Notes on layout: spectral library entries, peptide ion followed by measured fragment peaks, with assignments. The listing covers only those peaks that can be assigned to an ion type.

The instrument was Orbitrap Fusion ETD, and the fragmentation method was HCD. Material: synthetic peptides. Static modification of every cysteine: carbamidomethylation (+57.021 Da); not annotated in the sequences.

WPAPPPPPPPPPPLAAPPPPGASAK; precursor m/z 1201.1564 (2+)
[821.450,100] y9
[829.965,91] y18++
[927.519,79] y20++ isotope
[732.912,62] y16++
[927.019,55] y20++
[878.490,45] y19++
[781.439,41] y17++
[627.345,32] y7
[1024.072,30] y22++
[724.399,27] y8
[975.546,24] y21++
[684.386,23] y15++
[1580.872,12] b16
[195.112,9] int PP
[1464.812,9] y16
[892.488,8] y10
[635.858,8] y14++
[1367.751,7] y15
[646.333,7] b6
[452.227,7] b4
[549.281,7] b5
[1562.869,6] y17 isotope
[1561.879,4] y17
[547.319,4] int PPPLAA
[530.293,3] y6
Est. probability: 99%